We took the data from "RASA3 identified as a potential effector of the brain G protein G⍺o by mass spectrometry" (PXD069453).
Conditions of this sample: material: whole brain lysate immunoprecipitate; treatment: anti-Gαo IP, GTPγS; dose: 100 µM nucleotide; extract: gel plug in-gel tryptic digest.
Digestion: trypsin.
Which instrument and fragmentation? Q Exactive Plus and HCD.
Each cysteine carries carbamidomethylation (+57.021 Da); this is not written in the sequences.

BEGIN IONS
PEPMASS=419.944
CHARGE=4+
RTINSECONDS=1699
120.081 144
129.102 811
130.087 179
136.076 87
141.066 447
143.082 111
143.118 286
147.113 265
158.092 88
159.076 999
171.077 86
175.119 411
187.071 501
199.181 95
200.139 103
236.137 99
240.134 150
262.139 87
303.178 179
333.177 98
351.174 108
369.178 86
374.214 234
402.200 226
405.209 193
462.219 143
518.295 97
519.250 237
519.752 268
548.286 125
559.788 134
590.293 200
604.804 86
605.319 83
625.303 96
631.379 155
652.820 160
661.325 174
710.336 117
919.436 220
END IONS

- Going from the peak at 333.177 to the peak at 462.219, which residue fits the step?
  The gap comes to 129.042. The residue that fits is glutamate (E), residue mass 129.043.

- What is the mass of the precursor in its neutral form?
  1675.747 Da; that is (m/z − 1.00728) times 4.

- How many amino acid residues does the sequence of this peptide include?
  The peptide has 16 residues.

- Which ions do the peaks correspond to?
  * 129.10 = y1-H2O
* 130.09 = y1-NH3
* 147.11 = y1
* 159.08 = a2
* 187.07 = b2
* 262.14 = y2
* 333.18 = y3
* 351.17 = y6-H2O^2
* 462.22 = y4
* 559.79 = y10^2
* 652.82 = y12^2
* 710.34 = y13^2
* 919.44 = y8

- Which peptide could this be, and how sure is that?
  DAADGEAKAEEKEADK
How sure: 0.99
Not ruled out: none close